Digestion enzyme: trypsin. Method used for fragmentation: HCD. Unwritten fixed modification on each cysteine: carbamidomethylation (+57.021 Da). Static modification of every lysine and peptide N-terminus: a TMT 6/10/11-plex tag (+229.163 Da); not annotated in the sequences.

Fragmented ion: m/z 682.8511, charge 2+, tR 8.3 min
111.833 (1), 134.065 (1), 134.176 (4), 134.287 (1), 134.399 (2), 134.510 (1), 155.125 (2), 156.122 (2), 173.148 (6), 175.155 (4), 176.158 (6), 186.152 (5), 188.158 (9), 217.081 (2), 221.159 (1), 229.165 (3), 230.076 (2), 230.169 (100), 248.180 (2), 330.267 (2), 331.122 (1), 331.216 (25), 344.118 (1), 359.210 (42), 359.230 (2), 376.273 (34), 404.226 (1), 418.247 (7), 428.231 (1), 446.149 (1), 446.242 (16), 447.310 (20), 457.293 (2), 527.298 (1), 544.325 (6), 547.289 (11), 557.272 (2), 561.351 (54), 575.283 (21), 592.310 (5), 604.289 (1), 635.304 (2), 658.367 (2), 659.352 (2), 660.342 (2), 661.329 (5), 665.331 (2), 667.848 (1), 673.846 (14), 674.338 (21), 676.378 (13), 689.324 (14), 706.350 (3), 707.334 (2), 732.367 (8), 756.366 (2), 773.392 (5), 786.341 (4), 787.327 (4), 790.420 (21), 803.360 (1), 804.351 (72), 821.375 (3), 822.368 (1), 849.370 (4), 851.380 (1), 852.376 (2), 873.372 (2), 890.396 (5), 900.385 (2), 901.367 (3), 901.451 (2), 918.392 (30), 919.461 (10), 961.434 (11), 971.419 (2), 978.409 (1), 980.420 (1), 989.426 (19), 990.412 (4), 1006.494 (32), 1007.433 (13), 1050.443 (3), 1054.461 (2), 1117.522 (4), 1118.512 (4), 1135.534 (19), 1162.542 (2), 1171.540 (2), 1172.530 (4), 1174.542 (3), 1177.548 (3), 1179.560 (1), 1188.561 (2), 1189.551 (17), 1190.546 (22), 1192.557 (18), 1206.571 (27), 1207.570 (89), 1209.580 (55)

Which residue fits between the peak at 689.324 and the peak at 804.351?
The residue mass of aspartate (D) is 115.027, which matches the gap of 115.027.

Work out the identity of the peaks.
y1+ +K at 376.27, y2+ +A at 447.31, y3+ +N at 561.35, y4+ +D at 676.38, y5+ +N at 790.42, y6+ +E at 919.46, y7+ +S at 1006.49, b1+ +E at 359.21, b2+ +S at 446.24, b3+ +E at 575.28, b4+ +N at 689.32, b5+ +D at 804.35, b6+ +N at 918.39, b7+ +A at 989.43, y3-NH3+ at 544.33, y4-H2O+ at 658.37, y4-NH3+ at 659.35, y5-NH3+ at 773.39, y6-H2O+ at 901.45, b2-H2O+ at 428.23, b3-H2O+ at 557.27, b5-H2O+ at 786.34, b5-NH3+ at 787.33, b6-H2O+ at 900.39, b6-NH3+ at 901.37, b7-H2O+ at 971.42, a1+ at 331.22, a2+ at 418.25, a3+ at 547.29, a4+ at 661.33, a6+ at 890.40, a7+ at 961.43, parent-H2O++ at 673.85, parent-NH3++ at 674.34, SE internal at 217.08, ND internal at 230.08, SEN internal at 331.12, NDN internal at 344.12, SEND internal at 446.15, tag ion at 230.17

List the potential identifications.
1. ESENDNAK - 99%

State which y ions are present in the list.
y1, y2, y3, y4, y5, y6 and y7.

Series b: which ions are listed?
b1, b2, b3, b4, b5, b6 and b7.

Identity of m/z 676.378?
You are looking at y4+ at m/z 676.378, which corresponds to the last 4 residues (DNAK), charge 1+.